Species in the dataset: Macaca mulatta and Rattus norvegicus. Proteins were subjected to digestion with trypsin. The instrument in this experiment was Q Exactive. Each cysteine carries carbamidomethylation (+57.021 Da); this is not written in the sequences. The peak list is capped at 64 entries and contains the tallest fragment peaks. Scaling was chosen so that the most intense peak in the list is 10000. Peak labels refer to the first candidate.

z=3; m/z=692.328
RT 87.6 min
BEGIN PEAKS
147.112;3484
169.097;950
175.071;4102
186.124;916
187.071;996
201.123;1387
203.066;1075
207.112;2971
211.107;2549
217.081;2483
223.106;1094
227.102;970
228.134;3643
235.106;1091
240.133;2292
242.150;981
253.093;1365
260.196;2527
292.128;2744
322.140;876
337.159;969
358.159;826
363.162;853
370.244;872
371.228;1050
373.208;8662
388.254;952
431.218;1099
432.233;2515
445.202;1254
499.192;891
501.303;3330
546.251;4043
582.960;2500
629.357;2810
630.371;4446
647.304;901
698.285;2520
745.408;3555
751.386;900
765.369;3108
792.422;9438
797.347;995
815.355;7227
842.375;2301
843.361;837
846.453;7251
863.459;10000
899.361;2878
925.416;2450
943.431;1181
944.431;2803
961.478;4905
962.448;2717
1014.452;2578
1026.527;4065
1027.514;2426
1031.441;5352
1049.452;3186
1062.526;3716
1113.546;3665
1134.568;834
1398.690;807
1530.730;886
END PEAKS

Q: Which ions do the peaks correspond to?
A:
ion	m/z
y1	147.112
a2	175.071
int GK	186.124
b2	203.066
int FS-CO	207.112
b5(2+)	223.106
int PE	227.102
int FS	235.106
y4-H2O(2+)	242.150
int YQ	292.128
int SYA	322.140
y3	373.208
y7(2+)	432.233
b5	445.202
y4	501.303
b6	546.251
y5	629.357
y13(2+)	765.369
y6	792.422
b9-H2O	797.347
b9	815.355
b16-NH3(2+)	843.361
y7	863.459
y8	1026.527
b11-H2O	1031.441
b11	1049.452
y9	1113.546

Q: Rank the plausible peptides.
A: DSGGKTPGDFSYAYQKPEK
Estimated probability: 99%

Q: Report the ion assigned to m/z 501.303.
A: That peak, m/z 501.303, is y4: the last 4 residues (KPEK), charge 1+.